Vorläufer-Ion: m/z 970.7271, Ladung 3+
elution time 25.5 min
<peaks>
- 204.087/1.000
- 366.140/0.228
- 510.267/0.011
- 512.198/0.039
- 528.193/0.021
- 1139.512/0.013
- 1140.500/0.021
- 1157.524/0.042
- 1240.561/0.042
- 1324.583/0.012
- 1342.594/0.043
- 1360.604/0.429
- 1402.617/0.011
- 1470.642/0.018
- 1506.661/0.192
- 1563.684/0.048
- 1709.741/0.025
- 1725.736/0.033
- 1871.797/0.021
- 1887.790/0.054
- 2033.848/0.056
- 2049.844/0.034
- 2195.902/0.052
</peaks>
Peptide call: no peptide assigned

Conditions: Material from Homo sapiens was analysed. The protease here was trypsin. Acquisition: CID on Q Exactive HF.